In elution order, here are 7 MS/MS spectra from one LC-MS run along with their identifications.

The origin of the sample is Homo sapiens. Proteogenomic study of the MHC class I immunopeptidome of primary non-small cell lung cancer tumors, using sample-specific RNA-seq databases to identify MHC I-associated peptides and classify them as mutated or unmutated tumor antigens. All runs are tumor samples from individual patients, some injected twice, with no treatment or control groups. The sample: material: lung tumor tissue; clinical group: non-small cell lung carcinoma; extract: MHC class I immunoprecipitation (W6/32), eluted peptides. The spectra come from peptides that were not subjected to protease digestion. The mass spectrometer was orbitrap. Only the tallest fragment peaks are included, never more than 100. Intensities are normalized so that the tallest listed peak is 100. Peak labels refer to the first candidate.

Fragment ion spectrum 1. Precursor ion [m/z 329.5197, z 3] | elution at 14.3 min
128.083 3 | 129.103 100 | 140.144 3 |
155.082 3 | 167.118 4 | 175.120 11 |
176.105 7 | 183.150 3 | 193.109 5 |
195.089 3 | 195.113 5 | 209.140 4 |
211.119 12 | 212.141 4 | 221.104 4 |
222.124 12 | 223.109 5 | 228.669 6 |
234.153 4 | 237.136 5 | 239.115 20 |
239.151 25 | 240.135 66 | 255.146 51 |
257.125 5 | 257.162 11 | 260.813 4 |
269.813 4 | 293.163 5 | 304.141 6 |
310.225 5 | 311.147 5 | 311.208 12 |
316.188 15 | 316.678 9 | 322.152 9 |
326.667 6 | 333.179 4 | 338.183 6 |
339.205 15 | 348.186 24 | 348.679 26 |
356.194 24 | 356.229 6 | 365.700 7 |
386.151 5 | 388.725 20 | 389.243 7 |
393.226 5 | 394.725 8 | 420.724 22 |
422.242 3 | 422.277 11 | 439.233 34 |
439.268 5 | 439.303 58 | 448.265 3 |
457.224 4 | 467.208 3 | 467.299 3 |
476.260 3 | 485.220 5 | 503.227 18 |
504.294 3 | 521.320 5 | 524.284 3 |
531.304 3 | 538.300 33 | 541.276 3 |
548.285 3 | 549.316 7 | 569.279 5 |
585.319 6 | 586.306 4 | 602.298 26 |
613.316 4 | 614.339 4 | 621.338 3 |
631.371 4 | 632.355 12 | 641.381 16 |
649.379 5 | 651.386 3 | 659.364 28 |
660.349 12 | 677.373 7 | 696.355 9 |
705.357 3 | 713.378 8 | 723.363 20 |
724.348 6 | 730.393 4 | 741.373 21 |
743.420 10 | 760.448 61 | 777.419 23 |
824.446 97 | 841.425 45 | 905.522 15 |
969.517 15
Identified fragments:
234.153,b(4)-NH3++
237.136,y(2)-H2O
239.151,b(2)-H2O
240.135,b(2)-NH3
255.146,y(2)
257.162,b(2)
316.188,b(5)++
338.183,y(3)-H2O
356.194,y(3)
356.229,QKV internal
365.700,y(6)++
386.151,M[+15.9949]TH internal
420.724,y(7)-H2O++
439.233,y(4)-CH4SO
467.299,b(4)-NH3
485.220,y(4)-H2O
503.227,y(4)
538.300,y(5)-CH4SO
602.298,y(5)
614.339,b(5)-NH3
730.393,y(6)
841.425,y(7)-NH3
Possible sequences:
1) KQKVM[+15.9949]THV (confidence 99%)
Calculated mass: 985.5379 Da
Neutral mass: 985.537 Da
Order taken from the database: K1-Q2, H7-V8

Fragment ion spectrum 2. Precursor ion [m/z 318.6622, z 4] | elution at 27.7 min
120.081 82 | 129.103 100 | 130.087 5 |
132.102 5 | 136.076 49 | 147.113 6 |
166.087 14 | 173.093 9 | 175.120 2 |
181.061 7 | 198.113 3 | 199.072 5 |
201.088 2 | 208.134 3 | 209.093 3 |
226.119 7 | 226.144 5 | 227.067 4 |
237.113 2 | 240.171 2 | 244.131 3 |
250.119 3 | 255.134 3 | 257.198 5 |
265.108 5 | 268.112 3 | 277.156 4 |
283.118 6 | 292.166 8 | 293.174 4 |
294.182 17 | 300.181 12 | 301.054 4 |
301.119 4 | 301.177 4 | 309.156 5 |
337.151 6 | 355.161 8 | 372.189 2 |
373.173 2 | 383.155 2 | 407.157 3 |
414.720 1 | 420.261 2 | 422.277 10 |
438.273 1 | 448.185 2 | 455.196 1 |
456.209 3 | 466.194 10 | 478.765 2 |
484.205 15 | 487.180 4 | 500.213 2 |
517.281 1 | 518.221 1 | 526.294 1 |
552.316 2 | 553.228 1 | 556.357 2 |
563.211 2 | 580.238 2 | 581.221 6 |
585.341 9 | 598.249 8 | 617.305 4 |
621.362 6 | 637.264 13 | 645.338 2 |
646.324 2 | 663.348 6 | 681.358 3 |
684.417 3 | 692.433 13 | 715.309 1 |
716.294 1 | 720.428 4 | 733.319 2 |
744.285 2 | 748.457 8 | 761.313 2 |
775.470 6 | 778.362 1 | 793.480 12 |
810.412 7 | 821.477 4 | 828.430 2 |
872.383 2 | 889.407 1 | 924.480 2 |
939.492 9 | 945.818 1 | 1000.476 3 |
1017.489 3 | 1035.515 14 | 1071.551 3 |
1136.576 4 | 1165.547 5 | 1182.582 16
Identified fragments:
120.081,F immonium
136.076,Y immonium
166.087,y(1)
173.093,a(2)
201.088,b(2)
277.156,y(2)-NH3
293.174,y(4)++
294.182,y(2)
355.161,EDK-H2O internal
372.189,KEN internal
373.173,EDK internal
407.157,ENY internal
414.720,y(6)++
420.261,YKK internal
422.277,y(3)
478.765,y(7)++
585.341,y(4)
810.412,y(6)-H2O
828.430,y(6)
939.492,y(7)-NH3
1071.551,y(8)
1182.582,y(9)-H2O
Possible sequences:
1) AEDKENYKKF (confidence 99%)
Calculated mass: 1270.6194 Da
Neutral mass: 1270.620 Da
Order taken from the database: A1-E2, E5-N6

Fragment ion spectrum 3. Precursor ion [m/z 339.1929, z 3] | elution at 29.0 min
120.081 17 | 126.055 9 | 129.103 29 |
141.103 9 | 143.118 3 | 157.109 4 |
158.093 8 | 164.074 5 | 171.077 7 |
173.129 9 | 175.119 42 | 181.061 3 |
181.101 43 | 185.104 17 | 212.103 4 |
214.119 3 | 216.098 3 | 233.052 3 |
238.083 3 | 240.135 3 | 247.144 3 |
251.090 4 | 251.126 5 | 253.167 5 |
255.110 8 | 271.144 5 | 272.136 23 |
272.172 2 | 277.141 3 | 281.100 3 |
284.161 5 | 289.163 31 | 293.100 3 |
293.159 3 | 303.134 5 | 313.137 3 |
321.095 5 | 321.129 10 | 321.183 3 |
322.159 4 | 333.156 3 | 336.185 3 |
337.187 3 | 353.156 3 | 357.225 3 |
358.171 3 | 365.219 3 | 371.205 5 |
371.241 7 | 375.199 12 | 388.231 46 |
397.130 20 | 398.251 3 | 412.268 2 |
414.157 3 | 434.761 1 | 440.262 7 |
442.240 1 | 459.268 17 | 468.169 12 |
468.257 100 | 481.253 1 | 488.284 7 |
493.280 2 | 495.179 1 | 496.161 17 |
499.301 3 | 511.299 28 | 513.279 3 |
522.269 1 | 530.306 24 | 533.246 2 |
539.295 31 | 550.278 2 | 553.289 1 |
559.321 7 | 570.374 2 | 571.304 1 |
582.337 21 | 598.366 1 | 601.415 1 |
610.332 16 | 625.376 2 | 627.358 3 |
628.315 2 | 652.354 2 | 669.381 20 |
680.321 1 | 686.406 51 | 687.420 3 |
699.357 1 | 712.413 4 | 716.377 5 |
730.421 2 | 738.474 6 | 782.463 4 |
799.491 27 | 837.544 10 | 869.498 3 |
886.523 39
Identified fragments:
157.109,y(1)-H2O
158.093,y(1)-NH3
175.119,y(1)
214.119,VN internal
272.136,y(2)-NH3
289.163,y(2)
357.225,SIR internal
371.205,y(3)-NH3
388.231,y(3)
398.251,RAAV internal
412.268,IRAA internal
434.761,y(8)-H2O++
442.240,y(4)-NH3
459.268,y(4)
468.257,b(4)-H2O
513.279,y(5)-NH3
530.306,y(5)
539.295,b(5)-H2O
610.332,b(6)-H2O
669.381,y(6)-NH3
686.406,y(6)
782.463,y(7)-NH3
799.491,y(7)
869.498,y(8)-NH3
886.523,y(8)
Possible sequences:
1) ESIRAAVNR (confidence 99%)
Calculated mass: 1014.5570 Da
Neutral mass: 1014.557 Da
Order taken from the database: none

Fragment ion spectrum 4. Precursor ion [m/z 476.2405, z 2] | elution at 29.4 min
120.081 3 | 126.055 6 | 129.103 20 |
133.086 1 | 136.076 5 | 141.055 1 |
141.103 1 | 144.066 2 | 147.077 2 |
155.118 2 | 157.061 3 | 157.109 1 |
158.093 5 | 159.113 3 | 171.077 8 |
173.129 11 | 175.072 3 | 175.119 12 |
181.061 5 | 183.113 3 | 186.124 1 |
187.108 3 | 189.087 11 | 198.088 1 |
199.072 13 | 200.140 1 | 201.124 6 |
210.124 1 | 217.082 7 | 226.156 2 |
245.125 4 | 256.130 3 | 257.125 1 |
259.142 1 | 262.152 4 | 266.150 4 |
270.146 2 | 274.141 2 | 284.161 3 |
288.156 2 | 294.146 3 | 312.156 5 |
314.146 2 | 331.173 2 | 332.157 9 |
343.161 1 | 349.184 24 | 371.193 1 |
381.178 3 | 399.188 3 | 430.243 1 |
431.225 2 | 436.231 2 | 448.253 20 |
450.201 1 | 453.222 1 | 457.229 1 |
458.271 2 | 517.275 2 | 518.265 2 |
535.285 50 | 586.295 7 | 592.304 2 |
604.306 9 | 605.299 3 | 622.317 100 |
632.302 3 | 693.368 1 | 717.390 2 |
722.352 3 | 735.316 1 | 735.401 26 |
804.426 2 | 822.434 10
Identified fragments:
147.077,SS-CO internal
157.061,SS-H2O internal
157.109,y(1)-H2O
158.093,y(1)-NH3
159.113,SV-CO internal
173.129,SL-CO internal
175.072,SS internal
175.119,y(1)
183.113,SL-H2O internal
187.108,SV internal
189.087,a(2)
199.072,b(2)-H2O
201.124,SL internal
217.082,b(2)
245.125,y(2)-NH3
256.130,SSV-H2O internal
259.142,y(5)-H2O++
262.152,y(2)
270.146,SLS-H2O internal
274.141,SSV internal
288.156,SLS internal
312.156,b(3)-H2O
331.173,y(3)-H2O
332.157,y(3)-NH3
349.184,y(3)
399.188,b(4)-H2O
430.243,y(4)-H2O
431.225,y(4)-NH3
448.253,y(4)
517.275,y(5)-H2O
535.285,y(5)
604.306,y(6)-H2O
622.317,y(6)
717.390,y(7)-H2O
735.401,y(7)
804.426,y(8)-H2O
822.434,y(8)
Possible sequences:
1) ESLSSVSSR (confidence 99%)
Calculated mass: 950.4669 Da
Neutral mass: 950.466 Da
Order taken from the database: none

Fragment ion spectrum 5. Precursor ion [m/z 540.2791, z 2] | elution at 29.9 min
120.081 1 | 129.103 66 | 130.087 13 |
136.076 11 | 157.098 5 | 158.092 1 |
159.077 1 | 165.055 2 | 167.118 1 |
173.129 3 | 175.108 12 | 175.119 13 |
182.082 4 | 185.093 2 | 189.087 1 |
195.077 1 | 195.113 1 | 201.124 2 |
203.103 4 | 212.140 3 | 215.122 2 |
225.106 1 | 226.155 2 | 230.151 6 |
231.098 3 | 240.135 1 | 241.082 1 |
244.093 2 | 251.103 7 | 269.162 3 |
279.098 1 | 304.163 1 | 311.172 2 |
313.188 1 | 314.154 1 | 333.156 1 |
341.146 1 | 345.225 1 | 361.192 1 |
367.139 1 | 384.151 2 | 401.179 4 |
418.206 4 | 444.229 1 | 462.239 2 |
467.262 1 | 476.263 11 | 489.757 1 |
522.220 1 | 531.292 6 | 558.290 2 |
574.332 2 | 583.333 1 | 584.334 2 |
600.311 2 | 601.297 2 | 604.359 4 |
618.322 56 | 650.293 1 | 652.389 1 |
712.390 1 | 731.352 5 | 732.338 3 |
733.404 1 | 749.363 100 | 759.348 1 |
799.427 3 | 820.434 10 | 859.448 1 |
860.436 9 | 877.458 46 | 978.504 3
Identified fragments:
158.092,y(1)-NH3
173.129,SL-CO internal
175.108,a(2)
175.119,y(1)
185.093,b(2)-H2O
201.124,SL internal
203.103,b(2)
212.140,TK-H2O internal
230.151,TK internal
244.093,NE internal
304.163,y(2)
313.188,b(3)-H2O
361.192,TKM internal
401.179,y(3)-NH3
418.206,y(3)
444.229,b(4)-H2O
462.239,b(4)
489.757,y(8)++
531.292,y(4)
600.311,y(5)-H2O
601.297,y(5)-NH3
618.322,y(5)
731.352,y(6)-H2O
732.338,y(6)-NH3
749.363,y(6)
859.448,y(7)-H2O
860.436,y(7)-NH3
877.458,y(7)
978.504,y(8)
Possible sequences:
1) TTKMSLNER (confidence 99%)
Calculated mass: 1078.5441 Da
Neutral mass: 1078.544 Da
Order taken from the database: none

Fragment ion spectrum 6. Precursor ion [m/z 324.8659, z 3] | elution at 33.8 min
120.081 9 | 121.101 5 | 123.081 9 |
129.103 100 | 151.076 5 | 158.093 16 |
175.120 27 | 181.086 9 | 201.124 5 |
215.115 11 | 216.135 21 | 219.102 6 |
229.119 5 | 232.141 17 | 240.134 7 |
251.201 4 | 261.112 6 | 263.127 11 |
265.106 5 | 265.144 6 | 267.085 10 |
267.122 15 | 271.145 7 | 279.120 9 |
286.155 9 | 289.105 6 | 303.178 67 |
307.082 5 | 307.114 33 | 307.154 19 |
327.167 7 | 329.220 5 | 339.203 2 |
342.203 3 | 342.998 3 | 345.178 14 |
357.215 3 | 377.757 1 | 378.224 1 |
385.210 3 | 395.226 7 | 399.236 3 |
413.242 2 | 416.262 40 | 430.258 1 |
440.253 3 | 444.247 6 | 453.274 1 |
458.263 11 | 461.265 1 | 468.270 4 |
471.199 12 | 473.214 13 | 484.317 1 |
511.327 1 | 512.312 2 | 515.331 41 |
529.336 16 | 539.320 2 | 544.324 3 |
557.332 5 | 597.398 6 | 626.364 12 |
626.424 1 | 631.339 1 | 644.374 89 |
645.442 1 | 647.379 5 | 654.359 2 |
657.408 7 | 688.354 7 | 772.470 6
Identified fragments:
158.093,y(1)-NH3
175.120,y(1)
201.124,b(2)
215.115,y(2)-NH3
216.135,SK internal
229.119,EV internal
232.141,y(2)
286.155,y(3)-NH3
303.178,y(3)
327.167,SKE-H2O internal
329.220,b(3)
339.203,KEV-H2O internal
342.203,EVL internal
345.178,SKE internal
357.215,KEV internal
378.224,y(7)-NH3++
399.236,y(4)-NH3
413.242,EVLA internal
416.262,y(4)
430.258,y(8)++
440.253,b(4)-H2O
444.247,SKEV internal
458.263,b(4)
515.331,y(5)
529.336,a(5)
539.320,b(5)-H2O
557.332,b(5)
626.364,y(6)-H2O
644.374,y(6)
772.470,y(7)
Possible sequences:
1) ISKEVLAGR (confidence 99%)
Calculated mass: 971.5764 Da
Neutral mass: 971.576 Da
Order taken from the database: none

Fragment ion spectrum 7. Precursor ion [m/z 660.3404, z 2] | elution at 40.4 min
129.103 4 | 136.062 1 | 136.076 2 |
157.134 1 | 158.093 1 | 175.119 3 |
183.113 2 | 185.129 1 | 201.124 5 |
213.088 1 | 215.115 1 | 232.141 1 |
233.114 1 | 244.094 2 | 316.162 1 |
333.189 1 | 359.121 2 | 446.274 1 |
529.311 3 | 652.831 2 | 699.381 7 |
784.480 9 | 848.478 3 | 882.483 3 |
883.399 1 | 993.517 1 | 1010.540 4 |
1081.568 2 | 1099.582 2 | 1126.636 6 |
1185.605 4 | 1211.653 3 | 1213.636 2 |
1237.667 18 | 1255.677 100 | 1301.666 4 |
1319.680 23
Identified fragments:
158.093,y(1)-NH3
175.119,y(1)
201.124,a(2)
215.115,y(2)-NH3
232.141,y(2)
316.162,y(3)-NH3
333.189,y(3)
446.274,y(4)
529.311,y(5)-CH4SO
784.480,y(7)-CH4SO
848.478,y(7)
1081.568,b(10)-CH4SO
1126.636,y(10)-CH4SO
1319.680,p
Possible sequences:
1) EVQDRVM[+15.9949]LTGR (confidence 90%)
Calculated mass: 1318.6663 Da
Neutral mass: 1318.666 Da
Order taken from the database: E1-D4, R5-M7